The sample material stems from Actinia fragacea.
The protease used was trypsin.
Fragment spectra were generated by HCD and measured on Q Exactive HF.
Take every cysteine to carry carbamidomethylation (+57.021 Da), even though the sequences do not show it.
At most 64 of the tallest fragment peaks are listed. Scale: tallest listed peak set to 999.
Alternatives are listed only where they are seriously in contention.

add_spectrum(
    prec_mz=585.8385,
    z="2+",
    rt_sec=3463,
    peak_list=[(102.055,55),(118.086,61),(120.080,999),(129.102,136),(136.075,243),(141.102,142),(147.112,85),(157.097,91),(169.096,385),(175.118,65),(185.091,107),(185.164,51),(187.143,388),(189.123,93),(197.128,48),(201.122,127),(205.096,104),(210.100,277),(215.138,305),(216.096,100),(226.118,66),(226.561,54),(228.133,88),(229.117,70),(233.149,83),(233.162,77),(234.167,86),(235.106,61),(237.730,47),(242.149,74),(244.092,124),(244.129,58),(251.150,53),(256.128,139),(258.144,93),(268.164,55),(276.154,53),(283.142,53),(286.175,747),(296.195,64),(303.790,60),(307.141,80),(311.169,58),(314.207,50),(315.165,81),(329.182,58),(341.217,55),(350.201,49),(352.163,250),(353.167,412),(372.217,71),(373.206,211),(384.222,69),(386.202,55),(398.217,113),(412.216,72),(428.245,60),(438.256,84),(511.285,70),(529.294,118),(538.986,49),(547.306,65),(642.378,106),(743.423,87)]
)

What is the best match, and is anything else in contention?
1. TIVTNIGVSPAV | almost certain

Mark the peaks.
ion	m/z
y1	118.086
a2	187.143
y2	189.123
b2-H2O	197.128
b2	215.138
internal GVS-H2O	226.118
internal GVS	244.129
internal SPA	256.128
y3-H2O	268.164
y3	286.175
b3-H2O	296.195
internal TNI-H2O	311.169
b3	314.207
internal VTN	315.165
internal TNI	329.182
y4	373.206
internal NIGV	384.222
internal TNIG	386.202
b5-H2O	511.285
b5	529.294
b6	642.378

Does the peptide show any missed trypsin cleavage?
There are none.

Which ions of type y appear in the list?
y1, y2, y3 and y4.

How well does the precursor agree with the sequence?
Using the theoretical m/z of 585.8401, one obtains an error of -2.7 ppm.